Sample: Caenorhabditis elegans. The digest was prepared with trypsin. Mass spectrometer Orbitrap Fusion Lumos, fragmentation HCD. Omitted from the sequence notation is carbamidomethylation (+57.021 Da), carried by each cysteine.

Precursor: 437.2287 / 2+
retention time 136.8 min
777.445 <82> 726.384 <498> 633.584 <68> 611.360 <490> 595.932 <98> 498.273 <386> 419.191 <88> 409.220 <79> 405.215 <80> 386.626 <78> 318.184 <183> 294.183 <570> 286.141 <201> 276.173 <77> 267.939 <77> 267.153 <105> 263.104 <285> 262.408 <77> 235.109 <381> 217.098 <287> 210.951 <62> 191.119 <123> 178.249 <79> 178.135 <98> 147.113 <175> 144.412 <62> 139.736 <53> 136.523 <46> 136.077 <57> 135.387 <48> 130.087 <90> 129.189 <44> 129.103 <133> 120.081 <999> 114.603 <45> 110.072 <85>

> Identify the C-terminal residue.
Lysine, K.

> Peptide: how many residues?
7 residues.

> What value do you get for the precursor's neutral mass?
872.443 Da, from (m/z − 1.00728) × 2.

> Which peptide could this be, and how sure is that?
FDLGFFK
Estimated probability: 0.99

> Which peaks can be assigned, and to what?
m/z 120.081: imm(F)
m/z 129.103: y_1-H2O+
m/z 130.087: y_1-NH3+
m/z 147.113: y_1+
m/z 235.109: a_2+
m/z 263.104: b_2+
m/z 276.173: y_2-H2O+
m/z 286.141: int. DLG
m/z 294.183: y_2+
m/z 318.184: int. LGF
m/z 498.273: y_4+
m/z 611.360: y_5+
m/z 726.384: y_6+